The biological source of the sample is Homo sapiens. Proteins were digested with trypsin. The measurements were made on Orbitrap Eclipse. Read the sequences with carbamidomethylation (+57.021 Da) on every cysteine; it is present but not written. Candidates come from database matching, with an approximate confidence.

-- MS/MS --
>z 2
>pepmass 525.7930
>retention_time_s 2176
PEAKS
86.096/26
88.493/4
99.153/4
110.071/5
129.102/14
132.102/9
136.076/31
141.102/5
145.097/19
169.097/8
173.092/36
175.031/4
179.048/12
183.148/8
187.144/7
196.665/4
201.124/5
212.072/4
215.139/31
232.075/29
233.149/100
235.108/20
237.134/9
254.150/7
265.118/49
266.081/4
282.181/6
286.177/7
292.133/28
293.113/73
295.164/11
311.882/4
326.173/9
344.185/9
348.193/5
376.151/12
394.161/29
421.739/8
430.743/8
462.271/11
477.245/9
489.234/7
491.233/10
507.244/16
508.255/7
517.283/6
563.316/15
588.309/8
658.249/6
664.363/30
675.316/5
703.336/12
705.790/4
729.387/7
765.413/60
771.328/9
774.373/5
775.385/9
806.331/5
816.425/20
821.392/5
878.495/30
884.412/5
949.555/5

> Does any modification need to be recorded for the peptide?
The answer is no.

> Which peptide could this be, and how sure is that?
TALTTTISSR (0.99)

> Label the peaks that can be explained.
462.27 (y4), 563.32 (y5), 664.36 (y6), 765.41 (y7), 878.50 (y8), 173.09 (b2), 286.18 (b3), 430.74 (y8-H2O++), 145.10 (a2), 517.28 (parent-NH3++), 86.10 (imm(L/I))

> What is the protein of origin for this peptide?
Methylthioribose-1-phosphate isomerase (MRI1, Q9BV20), residues 351 to 360.

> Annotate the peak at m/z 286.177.
The peak at m/z 286.177 is assigned to b3, which represents the first 3 residues (TAL), charge 1+.